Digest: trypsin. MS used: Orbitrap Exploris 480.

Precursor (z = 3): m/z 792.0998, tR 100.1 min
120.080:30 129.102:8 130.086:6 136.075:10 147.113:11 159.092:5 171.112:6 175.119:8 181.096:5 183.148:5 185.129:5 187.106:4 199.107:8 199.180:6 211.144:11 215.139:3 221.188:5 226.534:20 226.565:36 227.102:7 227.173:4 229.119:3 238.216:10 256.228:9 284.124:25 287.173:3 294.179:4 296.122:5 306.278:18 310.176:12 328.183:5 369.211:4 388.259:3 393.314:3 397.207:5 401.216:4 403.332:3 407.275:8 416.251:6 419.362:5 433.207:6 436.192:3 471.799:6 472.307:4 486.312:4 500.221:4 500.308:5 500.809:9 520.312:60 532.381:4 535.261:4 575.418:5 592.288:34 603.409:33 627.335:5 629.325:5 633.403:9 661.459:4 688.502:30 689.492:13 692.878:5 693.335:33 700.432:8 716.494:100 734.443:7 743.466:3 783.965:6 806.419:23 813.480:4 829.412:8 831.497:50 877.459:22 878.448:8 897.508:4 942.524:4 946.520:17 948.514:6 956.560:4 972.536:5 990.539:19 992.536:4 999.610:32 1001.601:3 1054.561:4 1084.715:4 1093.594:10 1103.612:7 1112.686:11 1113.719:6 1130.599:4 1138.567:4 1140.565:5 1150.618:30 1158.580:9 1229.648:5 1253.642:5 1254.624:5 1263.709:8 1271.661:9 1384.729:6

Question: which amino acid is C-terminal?
That is arginine (R).

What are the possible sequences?
1. GTGVNPGFVLDTLIIALTGVC[Carbamidomethyl]TR, probability 0.99

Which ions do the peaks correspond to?
175.119 -> y1; 436.192 -> y3; 535.261 -> y4; 592.288 -> y5; 693.335 -> y6; 806.419 -> y7; 877.459 -> y8; 990.539 -> y9; 1103.612 -> y10; 829.412 -> b9; 1158.580 -> b12; 1271.661 -> b13; 1384.729 -> b14; 972.536 -> y9-H2O; 1150.618 -> y22-NH3++; 1140.565 -> b12-H2O; 1253.642 -> b13-H2O; 1254.624 -> b13-NH3; 328.183 -> VLD internal; 401.216 -> PGFV internal; 629.325 -> PGFVLD internal; 120.080 -> immonium F